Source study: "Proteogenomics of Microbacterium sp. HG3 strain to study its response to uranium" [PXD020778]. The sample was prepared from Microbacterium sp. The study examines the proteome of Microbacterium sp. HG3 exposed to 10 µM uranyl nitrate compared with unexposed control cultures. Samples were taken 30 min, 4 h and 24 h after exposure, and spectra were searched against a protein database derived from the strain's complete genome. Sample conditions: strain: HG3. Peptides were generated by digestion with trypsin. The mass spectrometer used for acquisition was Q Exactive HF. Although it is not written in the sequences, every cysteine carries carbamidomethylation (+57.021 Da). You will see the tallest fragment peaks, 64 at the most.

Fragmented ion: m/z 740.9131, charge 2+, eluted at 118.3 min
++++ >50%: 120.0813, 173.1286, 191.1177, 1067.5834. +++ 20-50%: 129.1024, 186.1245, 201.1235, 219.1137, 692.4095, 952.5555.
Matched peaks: y6 (692.4095), y8 +FL (952.5555), y9 +D (1067.5834), b2 +SL (201.1235), a2 (173.1286), F immonium (120.0813)
Call: SLNVDFLLGYLAR (prob. 90%)
Modified residues: none; Molecular formula: C69H109N17O19; Explained intensity: 75%; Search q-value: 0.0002; From protein: ATP-dependent RNA helicase HrpA (hrpA, A0ACD4B3C7); Observed mass: 1479.812 Da; Order taken from the database: S1-L2, N3-V4, F6-L7, L8-R13